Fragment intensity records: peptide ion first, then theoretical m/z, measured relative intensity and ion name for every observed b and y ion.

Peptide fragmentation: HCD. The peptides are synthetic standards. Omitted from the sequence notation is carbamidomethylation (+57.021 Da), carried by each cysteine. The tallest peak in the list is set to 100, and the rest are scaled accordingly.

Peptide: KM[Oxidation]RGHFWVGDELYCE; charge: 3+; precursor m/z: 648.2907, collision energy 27
148.060  35 <y1>
308.091  100 <y2>
387.197  1 <b6(2+)>
471.154  11 <y3>
480.237  3 <b7(2+)>
529.771  6 <b8(2+)>
558.282  2 <b9(2+)>
615.795  13 <b10(2+)>
626.319  2 <b5>
680.317  45 <b11(2+)>
736.859  82 <b12(2+)>
773.388  4 <b6>
818.390  73 <b13(2+)>
898.406  14 <b14(2+)>

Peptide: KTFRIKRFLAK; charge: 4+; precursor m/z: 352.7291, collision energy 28
147.113  17 <y1>
218.150  4 <y2>
381.753  1 <y6(2+)>
393.589  10 <y9(3+)>
421.268  10 <b10(3+)>
427.271  100 <y10(3+)>
478.302  1 <y4>
589.880  3 <y9(2+)>

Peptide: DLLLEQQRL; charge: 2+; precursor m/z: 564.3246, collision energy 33
132.102  1 <y1>
229.118  100 <b2>
272.664  1 <y4(2+)>
288.203  8 <y2>
337.185  1 <y5(2+)>
342.202  44 <b3>
393.727  3 <y6(2+)>
416.262  11 <y3>
450.269  5 <y7(2+)>
455.286  3 <b4>
498.777  1 <b8(2+)>
544.320  35 <y4>
584.329  1 <b5>
673.363  94 <y5>
712.388  1 <b6>
786.447  91 <y6>
899.531  30 <y7>
996.547  1 <b8>

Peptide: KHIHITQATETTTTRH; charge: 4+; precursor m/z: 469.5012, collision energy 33
156.077  36 <y1>
207.116  2 <y3(2+)>
257.640  18 <y4(2+)>
258.656  7 <b4(2+)>
266.161  7 <b2>
286.836  1 <b7(3+)>
308.164  17 <y5(2+)>
312.178  8 <y2>
315.198  13 <b5(2+)>
344.198  2 <b9(3+)>
358.688  13 <y6(2+)>
365.722  12 <b6(2+)>
379.245  9 <b3>
413.226  45 <y3>
416.206  11 <y11(3+)>
420.895  1 <b11(3+)>
423.209  4 <y7(2+)>
429.751  22 <b7(2+)>
465.269  34 <b8(2+)>
473.733  6 <y8(2+)>
509.252  9 <y9(2+)>
514.273  100 <y4>
515.793  26 <b9(2+)>
516.304  34 <b4>
537.281  2 <y14(3+)>
573.281  5 <y10(2+)>
573.976  1 <b15(3+)>
580.315  19 <b10(2+)>
582.968  5 <y15(3+)>
615.321  62 <y5>
623.805  10 <y11(2+)>
629.388  9 <b5>
630.838  5 <b11(2+)>
680.347  6 <y12(2+)>
681.362  2 <b12(2+)>
716.369  32 <y6>
748.876  2 <y13(2+)>
845.411  11 <y7>
858.494  3 <b7>
929.532  4 <b8>
946.459  7 <y8>
1017.496  6 <y9>
1030.579  1 <b9>
1159.622  1 <b10>

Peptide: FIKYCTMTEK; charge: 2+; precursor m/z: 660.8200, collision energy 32
147.113  52 <y1>
261.160  18 <b2>
377.203  15 <y3>
466.696  5 <y7(2+)>
508.244  9 <y4>
530.744  79 <y8(2+)>
552.318  9 <b4>
587.286  17 <y9(2+)>
609.291  16 <y5>
769.322  35 <y6>
932.385  100 <y7>
1045.484  6 <b8>
1060.480  71 <y8>
1174.527  6 <b9>

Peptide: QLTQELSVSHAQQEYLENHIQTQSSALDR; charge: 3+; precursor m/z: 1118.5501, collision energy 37
175.119  37 <y1>
242.150  19 <b2>
343.198  12 <b3>
403.230  4 <y3>
474.267  7 <y4>
561.299  8 <y5>
600.299  6 <b5>
628.323  4 <y11(2+)>
648.331  13 <y6>
685.345  4 <y12(2+)>
776.390  10 <y7>
877.437  26 <y8>
1005.496  51 <y9>
1116.038  4 <y19(2+)>
1118.580  100 <y10>
1184.568  7 <y20(2+)>
1228.083  5 <y21(2+)>
1255.639  16 <y11>
1277.618  3 <y22(2+)>
1321.134  5 <y23(2+)>
1322.670  3 <b12>
1369.682  14 <y12>
1498.724  9 <y13>
1611.808  7 <y14>
1774.872  5 <y15>

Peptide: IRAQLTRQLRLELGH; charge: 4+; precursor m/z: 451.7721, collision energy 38
156.077  100 <y1>
213.098  25 <y2>
235.148  4 <b4(2+)>
270.192  5 <b2>
326.182  7 <y3>
341.230  4 <b3>
342.214  2 <b6(2+)>
412.926  14 <b10(3+)>
419.251  2 <y7(2+)>
420.264  10 <b7(2+)>
450.621  4 <b11(3+)>
455.225  3 <y4>
469.288  26 <b4>
483.280  3 <y8(2+)>
484.293  51 <b8(2+)>
488.620  2 <y12(3+)>
493.635  43 <b12(3+)>
512.299  10 <y13(3+)>
531.330  12 <b13(3+)>
550.337  46 <b14(3+)>
568.309  2 <y5>
582.372  7 <b5>
668.396  3 <y11(2+)>
683.420  3 <b6>
732.426  9 <y12(2+)>
767.944  2 <y13(2+)>
796.491  2 <b13(2+)>

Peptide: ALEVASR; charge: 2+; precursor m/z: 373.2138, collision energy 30
175.119  13 <y1>
185.128  24 <b2>
262.151  8 <y2>
314.171  4 <b3>
333.188  27 <y3>
432.257  42 <y4>
561.299  100 <y5>
674.383  4 <y6>

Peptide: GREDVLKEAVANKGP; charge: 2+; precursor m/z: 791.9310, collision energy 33
173.092  7 <y2>
301.187  19 <y3>
415.230  8 <y4>
458.199  22 <b4>
486.267  12 <y5>
499.767  15 <b9(2+)>
549.301  7 <b10(2+)>
557.268  7 <b5>
584.820  14 <b11(2+)>
641.841  13 <b12(2+)>
670.352  20 <b6>
705.889  100 <b13(2+)>
734.399  91 <b14(2+)>
798.447  18 <b7>
927.489  12 <b8>
998.527  16 <b9>
1097.595  22 <b10>
1168.632  28 <b11>
1282.675  17 <b12>

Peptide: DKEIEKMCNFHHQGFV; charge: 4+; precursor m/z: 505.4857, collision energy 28
118.086  44 <y1>
244.129  8 <b2>
265.155  10 <y2>
373.172  6 <b3>
437.721  3 <b7(2+)>
486.256  4 <b4>
523.903  5 <b12(3+)>
566.589  15 <b13(3+)>
585.596  100 <b14(3+)>
592.605  4 <y14(3+)>
615.298  2 <b5>
634.619  45 <b15(3+)>
638.771  4 <y10(2+)>
702.819  3 <y11(2+)>
716.821  6 <b11(2+)>
785.350  5 <b12(2+)>
877.891  8 <b14(2+)>

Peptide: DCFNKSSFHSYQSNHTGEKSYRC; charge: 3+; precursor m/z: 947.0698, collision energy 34
179.048  4 <y1>
276.065  100 <b2>
335.150  8 <y2>
423.133  16 <b3>
498.213  9 <y3>
500.729  8 <y8(2+)>
537.176  8 <b4>
562.235  8 <b9(2+)>
569.259  13 <y9(2+)>
585.245  27 <y4>
605.751  8 <b10(2+)>
626.280  4 <y10(2+)>
665.271  5 <b5>
669.796  10 <y11(2+)>
687.283  3 <b11(2+)>
713.340  28 <y5>
733.826  7 <y12(2+)>
751.312  4 <b12(2+)>
752.303  11 <b6>
815.357  10 <y13(2+)>
842.383  10 <y6>
851.849  3 <b14(2+)>
858.873  25 <y14(2+)>
899.404  57 <y7>
920.379  4 <b15(2+)>
927.403  27 <y15(2+)>
986.404  4 <b8>
1000.452  55 <y8>
1000.937  5 <y16(2+)>
1044.453  14 <y17(2+)>
1087.969  32 <y18(2+)>
1123.463  7 <b9>
1137.511  13 <y9>
1209.038  8 <y20(2+)>
1251.553  7 <y10>
1282.572  5 <y21(2+)>
1338.586  12 <y11>
1466.644  5 <y12>